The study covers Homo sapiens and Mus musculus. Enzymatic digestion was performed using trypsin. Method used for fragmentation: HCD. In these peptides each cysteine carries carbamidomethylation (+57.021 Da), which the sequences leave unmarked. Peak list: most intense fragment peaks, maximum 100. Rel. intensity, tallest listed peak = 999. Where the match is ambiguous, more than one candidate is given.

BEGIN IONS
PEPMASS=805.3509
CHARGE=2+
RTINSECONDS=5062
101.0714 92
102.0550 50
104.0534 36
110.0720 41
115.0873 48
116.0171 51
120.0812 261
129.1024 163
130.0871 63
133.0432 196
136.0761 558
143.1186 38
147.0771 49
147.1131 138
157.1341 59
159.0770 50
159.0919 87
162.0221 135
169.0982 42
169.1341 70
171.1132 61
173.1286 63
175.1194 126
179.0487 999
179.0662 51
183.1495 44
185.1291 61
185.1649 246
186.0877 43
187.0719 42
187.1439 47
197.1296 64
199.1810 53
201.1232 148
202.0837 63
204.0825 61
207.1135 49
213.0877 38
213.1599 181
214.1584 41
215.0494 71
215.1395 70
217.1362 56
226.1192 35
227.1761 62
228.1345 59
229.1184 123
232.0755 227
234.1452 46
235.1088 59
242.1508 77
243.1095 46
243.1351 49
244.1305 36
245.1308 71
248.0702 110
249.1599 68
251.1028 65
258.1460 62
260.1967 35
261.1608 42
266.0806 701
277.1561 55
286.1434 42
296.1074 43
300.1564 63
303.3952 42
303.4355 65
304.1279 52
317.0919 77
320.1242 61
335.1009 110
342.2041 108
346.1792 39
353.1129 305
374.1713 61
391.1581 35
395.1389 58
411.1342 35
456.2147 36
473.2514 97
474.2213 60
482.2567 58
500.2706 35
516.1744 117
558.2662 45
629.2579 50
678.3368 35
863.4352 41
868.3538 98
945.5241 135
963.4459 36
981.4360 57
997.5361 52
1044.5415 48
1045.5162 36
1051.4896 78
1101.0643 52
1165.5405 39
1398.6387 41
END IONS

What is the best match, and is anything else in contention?
1. ACYSSALDILYSSC, probability 0.99

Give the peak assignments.
ion	m/z
y1 +C	179.0487
y2 +S	266.0806
y3 +S	353.1129
y4 +Y	516.1744
y5 +L	629.2579
b2 +AC	232.0755
b3 +Y	395.1389
b8	868.3538
b9 +I	981.4360
y2-H2O	248.0702
y3-H2O	335.1009
a2	204.0825
internal-ALD	300.1564
internal-LDI	342.2041
internal-CYS	411.1342
immonium C(cam)	133.0432
immonium Y	136.0761

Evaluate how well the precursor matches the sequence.
Calculation gives m/z 805.3473, hence an error of +4.5 ppm.

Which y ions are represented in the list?
y1, y2, y3, y4 and y5.

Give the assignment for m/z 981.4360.
m/z 981.4360 is labelled b9, which refers to the first 9 residues (ACYSSALDI), charge 1+.